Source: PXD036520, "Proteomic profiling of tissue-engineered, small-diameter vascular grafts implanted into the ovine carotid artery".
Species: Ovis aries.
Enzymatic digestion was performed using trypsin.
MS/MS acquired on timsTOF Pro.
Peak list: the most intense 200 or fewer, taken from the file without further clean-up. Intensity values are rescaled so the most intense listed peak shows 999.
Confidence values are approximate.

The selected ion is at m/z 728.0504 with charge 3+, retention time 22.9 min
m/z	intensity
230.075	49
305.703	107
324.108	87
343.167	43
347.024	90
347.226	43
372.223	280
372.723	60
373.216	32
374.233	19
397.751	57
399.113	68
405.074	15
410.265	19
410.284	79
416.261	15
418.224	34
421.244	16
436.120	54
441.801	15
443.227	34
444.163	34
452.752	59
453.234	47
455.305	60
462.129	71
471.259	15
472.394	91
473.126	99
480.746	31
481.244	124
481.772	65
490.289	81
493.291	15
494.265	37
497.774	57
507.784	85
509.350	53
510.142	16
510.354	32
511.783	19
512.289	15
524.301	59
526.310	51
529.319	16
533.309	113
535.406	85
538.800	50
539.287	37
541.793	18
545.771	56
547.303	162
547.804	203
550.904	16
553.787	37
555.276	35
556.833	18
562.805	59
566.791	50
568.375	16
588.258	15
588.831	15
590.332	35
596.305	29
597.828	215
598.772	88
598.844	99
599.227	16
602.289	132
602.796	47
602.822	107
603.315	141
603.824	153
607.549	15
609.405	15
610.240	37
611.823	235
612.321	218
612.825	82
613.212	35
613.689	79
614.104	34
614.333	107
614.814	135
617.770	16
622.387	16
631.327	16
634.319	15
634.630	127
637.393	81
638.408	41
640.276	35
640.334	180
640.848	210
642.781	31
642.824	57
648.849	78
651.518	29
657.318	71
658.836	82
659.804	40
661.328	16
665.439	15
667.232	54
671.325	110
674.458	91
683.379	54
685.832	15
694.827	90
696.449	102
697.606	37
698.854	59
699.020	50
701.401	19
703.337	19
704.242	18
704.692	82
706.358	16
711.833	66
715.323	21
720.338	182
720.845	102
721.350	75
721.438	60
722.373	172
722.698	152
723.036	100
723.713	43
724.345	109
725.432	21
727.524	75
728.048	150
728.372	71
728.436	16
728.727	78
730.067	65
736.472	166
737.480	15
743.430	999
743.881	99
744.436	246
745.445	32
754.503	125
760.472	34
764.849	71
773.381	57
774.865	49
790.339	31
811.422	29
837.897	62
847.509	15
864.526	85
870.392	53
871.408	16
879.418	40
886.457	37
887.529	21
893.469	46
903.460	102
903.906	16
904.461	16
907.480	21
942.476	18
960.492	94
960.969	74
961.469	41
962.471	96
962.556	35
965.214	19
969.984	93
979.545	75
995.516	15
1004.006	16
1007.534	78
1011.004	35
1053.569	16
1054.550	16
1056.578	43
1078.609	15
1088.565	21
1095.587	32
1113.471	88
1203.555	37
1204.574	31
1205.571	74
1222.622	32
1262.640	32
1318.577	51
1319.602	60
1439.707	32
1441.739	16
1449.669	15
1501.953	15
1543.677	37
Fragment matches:
347.226	y3 +TVK
547.303	y5 +EA
743.430	y7 +PV
372.223	y7 2+
903.460	y8 +C(+57.02)
960.492	y9 +G
480.746	y9 2+
1203.555	y11 +NE
602.289	y11 2+
1318.577	y12 +D
659.804	y12 2+
634.319	y17 3+
1007.534	y18 2+ +L
410.284	b4
509.350	b5 +V
637.393	b6 +Q
736.472	b7 +V
864.526	b8 +Q
979.545	b9 +D
490.289	b9 2+
1222.622	b11 +NE
611.823	b11 2+
640.334	b12 2+ +G
1439.707	b13 +C(+57.02)
720.338	b13 2+
725.432	y7-H2O
443.227	y8-H2O 2+
942.476	y9-H2O
715.323	y13-NH3 2+
764.849	y14-NH3 2+
847.509	b8-NH3
481.772	b9-NH3 2+
538.800	b10-NH3 2+
602.822	b11-H2O 2+
603.315	b11-NH3 2+
1262.640	b12-NH3
631.327	b12-H2O 2+
711.833	b13-NH3 2+
609.405	a6
722.373	precursor-NH3 3+
728.048	precursor 3+
665.439	internal PLKVQV
372.723	y7 2+ 13C
510.354	b5 13C
602.796	y11 2+ 13C
612.321	b11 2+ 13C
612.825	b11 2+ 13C2
720.845	b13 2+ 13C
721.350	b13 2+ 13C2
737.480	b7 13C
744.436	y7 13C
745.445	y7 13C2
904.461	y8 13C
Best candidate: APLKVQVQDNEGC(+57.02)PVEATVK
Match probability: 90%
Other contenders: none close
Modifications: carbamidomethylation on C13
Elemental formula: C93H156N26O32S
Precursor error: +8.9 ppm
Bond coverage: 13 of 19
Neutral mass: 2181.129 Da
Order not shown by the fragments: A1-P2, N10-E11, P14-V15, E16-A17, T18-K20